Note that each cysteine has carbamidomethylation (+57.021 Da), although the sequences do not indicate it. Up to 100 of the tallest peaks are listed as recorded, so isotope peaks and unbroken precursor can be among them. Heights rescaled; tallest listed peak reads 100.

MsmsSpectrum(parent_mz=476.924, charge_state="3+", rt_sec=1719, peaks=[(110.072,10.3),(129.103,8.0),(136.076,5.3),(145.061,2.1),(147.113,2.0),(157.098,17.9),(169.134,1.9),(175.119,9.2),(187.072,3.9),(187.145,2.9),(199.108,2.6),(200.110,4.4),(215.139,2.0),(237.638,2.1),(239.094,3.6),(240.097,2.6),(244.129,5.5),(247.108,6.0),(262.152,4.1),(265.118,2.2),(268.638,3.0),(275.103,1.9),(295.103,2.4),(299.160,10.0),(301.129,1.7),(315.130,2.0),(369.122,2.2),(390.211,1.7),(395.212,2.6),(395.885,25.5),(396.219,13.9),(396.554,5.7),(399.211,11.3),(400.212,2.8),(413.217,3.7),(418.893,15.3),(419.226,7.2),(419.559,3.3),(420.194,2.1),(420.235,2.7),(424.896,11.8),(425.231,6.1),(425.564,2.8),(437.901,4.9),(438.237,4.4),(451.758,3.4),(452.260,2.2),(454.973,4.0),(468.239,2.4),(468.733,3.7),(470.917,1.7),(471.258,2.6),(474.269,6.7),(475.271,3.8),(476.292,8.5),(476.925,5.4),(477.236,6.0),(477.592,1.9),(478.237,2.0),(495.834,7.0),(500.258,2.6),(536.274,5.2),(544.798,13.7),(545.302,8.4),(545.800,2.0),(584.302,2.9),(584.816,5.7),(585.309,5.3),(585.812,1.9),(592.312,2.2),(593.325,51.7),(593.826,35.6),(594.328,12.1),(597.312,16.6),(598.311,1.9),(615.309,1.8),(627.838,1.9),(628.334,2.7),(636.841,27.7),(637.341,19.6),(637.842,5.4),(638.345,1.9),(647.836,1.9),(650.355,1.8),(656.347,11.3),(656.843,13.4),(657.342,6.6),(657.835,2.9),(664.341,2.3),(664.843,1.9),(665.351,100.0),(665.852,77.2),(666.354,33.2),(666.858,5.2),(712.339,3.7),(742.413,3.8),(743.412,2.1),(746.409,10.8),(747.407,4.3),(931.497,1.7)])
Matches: {"VGSPWRPLHHSR": "99%"}
Modified residues: none; Formula: C64H97N23O15; Calculated mass: 1427.7534 Da; Backbone bonds with an ion: 10 of 11; Protein match: Centriolar satellite-associated tubulin polyglutamylase complex regulator 1 (CSTPP1, Q9H6J7); Neutral mass: 1427.750 Da
Assigned peaks:
y1	175.12
y2	262.15
y3	399.21
y3++	200.11
y4	536.27
y4++	268.64
y6	746.41
y7++	451.76
y8++	544.80
y9++	593.33
y9+++	395.89
y10++	636.84
y10+++	424.90
y11++	665.35
b2	157.10
b3	244.13
y9-NH3++	584.82
y10-NH3++	628.33
y11-H2O++	656.35
y11-NH3++	656.84
a2	129.10
p-H2O+++	470.92
p+++	476.93
int. GS	145.06
imm H	110.07
y9+++ isotope	396.22
y9+++ 2nd isotope	396.55
y3 isotope	400.21
y10+++ isotope	425.23
y10+++ 2nd isotope	425.56
y7++ isotope	452.26
y8++ isotope	545.30
y8++ 2nd isotope	545.80
y9++ isotope	593.83
y9++ 2nd isotope	594.33
y10++ isotope	637.34
y10++ 2nd isotope	637.84
y10++ 3rd isotope	638.35
y11-NH3++ isotope	657.34
y11++ isotope	665.85
y11++ 2nd isotope	666.35
y11++ 3rd isotope	666.86
y6 isotope	747.41

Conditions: Biological source: Homo sapiens. Proteolysis: trypsin. Fragmentation = HCD.